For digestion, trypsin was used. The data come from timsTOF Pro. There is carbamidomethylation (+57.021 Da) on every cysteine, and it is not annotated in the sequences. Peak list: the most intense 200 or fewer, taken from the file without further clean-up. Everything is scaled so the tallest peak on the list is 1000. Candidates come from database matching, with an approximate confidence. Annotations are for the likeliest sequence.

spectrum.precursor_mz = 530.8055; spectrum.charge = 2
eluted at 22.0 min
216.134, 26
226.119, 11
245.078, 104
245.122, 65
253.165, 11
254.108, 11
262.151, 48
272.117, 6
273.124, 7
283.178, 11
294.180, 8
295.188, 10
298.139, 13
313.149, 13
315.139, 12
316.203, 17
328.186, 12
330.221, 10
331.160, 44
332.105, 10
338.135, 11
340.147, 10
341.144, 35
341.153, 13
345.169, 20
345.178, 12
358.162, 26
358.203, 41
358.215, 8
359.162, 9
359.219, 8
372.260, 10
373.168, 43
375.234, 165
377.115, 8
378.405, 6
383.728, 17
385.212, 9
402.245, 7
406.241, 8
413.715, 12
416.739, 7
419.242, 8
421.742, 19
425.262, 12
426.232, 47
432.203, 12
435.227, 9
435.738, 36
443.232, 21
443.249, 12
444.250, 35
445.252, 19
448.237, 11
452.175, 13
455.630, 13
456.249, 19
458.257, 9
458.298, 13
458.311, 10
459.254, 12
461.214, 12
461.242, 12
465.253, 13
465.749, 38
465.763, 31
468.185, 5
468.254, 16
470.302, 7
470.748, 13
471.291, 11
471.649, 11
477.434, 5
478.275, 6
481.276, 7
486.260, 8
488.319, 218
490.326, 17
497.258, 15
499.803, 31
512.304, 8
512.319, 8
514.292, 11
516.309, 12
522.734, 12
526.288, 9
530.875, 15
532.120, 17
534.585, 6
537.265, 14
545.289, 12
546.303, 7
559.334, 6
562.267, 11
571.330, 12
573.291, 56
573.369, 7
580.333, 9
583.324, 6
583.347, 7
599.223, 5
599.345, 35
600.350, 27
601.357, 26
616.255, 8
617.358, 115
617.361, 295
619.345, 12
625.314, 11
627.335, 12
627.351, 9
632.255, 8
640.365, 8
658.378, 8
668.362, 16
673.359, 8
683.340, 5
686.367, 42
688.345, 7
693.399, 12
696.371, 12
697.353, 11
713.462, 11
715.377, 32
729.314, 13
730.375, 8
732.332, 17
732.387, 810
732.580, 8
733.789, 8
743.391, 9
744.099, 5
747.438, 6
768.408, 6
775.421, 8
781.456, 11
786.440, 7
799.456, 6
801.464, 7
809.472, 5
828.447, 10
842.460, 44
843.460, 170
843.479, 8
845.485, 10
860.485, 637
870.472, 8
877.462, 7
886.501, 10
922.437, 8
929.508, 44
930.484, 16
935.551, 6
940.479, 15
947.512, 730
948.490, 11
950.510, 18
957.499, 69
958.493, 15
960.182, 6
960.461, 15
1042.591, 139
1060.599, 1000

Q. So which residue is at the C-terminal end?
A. R (arginine).

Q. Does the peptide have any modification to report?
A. No, there is none to report.

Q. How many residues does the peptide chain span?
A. The peptide has 9 residues.

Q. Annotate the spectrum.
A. 262.151: y2 +SR | 375.234: y3 +L | 488.319: y4 +I | 617.361: y5 +E | 732.387: y6 +D | 860.485: y7 +K | 947.512: y8 +S | 444.250: b4 | 573.291: b5 +E | 686.367: b6 +I | 799.456: b7 +L | 886.501: b8 +S | 245.122: y2-17 | 358.203: y3-17 | 470.302: y4-18 | 471.291: y4-17 | 599.345: y5-18 | 715.377: y6-17 | 842.460: y7-18 | 843.460: y7-17 | 421.742: y7-18(2+) | 929.508: y8-18 | 930.484: y8-17 | 465.253: y8-18(2+) | 465.749: y8-17(2+) | 426.232: b4-18 | 668.362: b6-18 | 781.456: b7-18 | 435.227: b8-17(2+) | 545.289: a5 | 658.378: a6 | 1060.599: prec | 216.134: internal-SK | 245.078: internal-DE | 313.149: internal-SKD-18 | 331.160: internal-SKD | 358.162: internal-DEI | 443.249: internal-EILS | 486.260: internal-KDEI | 359.162: internal-DEI 13C | 445.252: b4 13C | 600.350: y5-18 13C

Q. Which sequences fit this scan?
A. {"LSKDEILSR": "99%"}

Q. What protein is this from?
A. Multimodular transpeptidase-transglycosylase PBP 1A (pbp1A, A0A0H3C701), residues 320 to 328.

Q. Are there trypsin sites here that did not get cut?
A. Missed cleavages: 1; C-terminal to K3.

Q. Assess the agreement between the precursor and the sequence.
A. The calculated m/z equals 530.8035; accordingly, the error equals +3.8 ppm.

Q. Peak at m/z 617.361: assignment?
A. m/z 617.361 is labelled y5, which refers to the last 5 residues (EILSR), charge 1+.